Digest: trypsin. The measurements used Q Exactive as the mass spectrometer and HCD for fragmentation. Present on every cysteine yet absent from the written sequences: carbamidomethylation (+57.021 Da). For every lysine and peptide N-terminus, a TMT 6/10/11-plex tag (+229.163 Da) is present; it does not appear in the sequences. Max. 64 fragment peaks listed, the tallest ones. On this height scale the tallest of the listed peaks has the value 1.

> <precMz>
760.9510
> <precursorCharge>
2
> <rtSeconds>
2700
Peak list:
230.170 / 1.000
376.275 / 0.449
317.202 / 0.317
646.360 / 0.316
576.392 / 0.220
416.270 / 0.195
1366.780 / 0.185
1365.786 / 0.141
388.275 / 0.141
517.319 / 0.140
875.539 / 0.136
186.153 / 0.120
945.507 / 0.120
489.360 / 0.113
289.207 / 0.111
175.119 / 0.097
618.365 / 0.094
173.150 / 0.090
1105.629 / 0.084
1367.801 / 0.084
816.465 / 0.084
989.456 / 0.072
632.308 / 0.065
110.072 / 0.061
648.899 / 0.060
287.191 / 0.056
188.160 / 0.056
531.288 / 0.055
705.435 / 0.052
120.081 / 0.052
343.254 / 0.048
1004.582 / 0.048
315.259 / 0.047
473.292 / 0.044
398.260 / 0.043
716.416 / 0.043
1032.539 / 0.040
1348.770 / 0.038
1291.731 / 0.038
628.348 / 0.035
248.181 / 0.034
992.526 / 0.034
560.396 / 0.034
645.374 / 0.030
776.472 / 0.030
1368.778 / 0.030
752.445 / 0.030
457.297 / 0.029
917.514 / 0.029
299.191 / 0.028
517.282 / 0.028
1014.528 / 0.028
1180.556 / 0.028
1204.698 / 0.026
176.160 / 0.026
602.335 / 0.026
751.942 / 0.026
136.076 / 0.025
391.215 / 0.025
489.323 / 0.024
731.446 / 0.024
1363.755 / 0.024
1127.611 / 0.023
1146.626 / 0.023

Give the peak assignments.
intact tag at 230.170; a1 at 289.207; b1 at 317.202; y1 at 376.275; a2 at 388.275; b2-H2O at 398.260; b2 at 416.270; a3 at 489.323; y2 at 489.360; b3 at 517.319; y3 at 576.392; a4 at 618.365; b4-H2O at 628.348; b4 at 646.360; y4 at 705.435; parent-H2O²⁺ at 751.942; parent-H2O²⁺ iso1 at 752.445; b6 at 816.465; y6 at 875.539; a7 at 917.514; b7 at 945.507; y7 at 1004.582; b8-H2O at 1014.528; b8 at 1032.539; y8 at 1105.629; b9-H2O at 1127.611; y9 at 1204.698

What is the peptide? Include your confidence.
SVTELGESLK
How sure: 0.99
Not ruled out: none
Likely also present: INTSAFELNER (2+, m/z 761.91): y1 at 175.119; b2 at 457.297; y4 at 531.288; b4 at 645.374; b5 at 716.416; b7 at 992.526; y10 at 1180.556